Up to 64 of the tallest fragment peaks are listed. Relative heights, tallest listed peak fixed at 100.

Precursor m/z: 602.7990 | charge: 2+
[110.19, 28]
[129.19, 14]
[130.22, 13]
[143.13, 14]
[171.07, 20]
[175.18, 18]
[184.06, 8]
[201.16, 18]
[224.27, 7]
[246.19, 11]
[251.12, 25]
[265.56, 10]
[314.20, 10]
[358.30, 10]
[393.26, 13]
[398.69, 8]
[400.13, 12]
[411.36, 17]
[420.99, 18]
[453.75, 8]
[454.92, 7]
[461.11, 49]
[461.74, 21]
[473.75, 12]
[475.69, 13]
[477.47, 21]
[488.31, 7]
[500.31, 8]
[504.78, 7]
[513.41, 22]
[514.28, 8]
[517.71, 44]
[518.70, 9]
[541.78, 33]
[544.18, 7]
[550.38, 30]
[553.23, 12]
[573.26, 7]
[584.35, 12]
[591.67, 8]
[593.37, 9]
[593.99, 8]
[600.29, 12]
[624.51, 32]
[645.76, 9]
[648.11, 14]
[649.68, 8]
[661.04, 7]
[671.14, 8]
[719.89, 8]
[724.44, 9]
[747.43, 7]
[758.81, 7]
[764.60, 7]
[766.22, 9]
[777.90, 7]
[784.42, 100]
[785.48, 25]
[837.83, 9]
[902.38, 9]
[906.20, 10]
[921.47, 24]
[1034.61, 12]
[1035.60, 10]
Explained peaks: 175.18 (y1 +R) | 246.19 (y2 +A) | 477.47 (y5 +SSG) | 624.51 (y6 +F) | 784.42 (y7 +C[+57.0215]) | 921.47 (y8 +H) | 461.11 (y8^2+) | 1034.61 (y9 +L) | 517.71 (y9^2+) | 171.07 (b2 +AV) | 902.38 (b8) | 143.13 (a2) | 593.99 (parent-H2O^2+) | 110.19 (imm. H) | 785.48 (y7 isotope)
Match: AVLHC[+57.0215]FSSGAR
Estimated probability: 99%
Modifications: carbamidomethylation on C5
Chemical formula: C51H81N17O15S
Error: +1.3 ppm
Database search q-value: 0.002

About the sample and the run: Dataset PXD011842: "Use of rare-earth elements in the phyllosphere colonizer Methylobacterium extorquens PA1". The sample was sourced from Methylorubrum extorquens PA1. Conditions of this sample: strain: PA1; material: bacterial cells. The digestion used trypsin. Which instrument and fragmentation? Orbitrap Fusion and HCD. Low-resolution MS/MS; allow 0.5 m/z on fragment masses.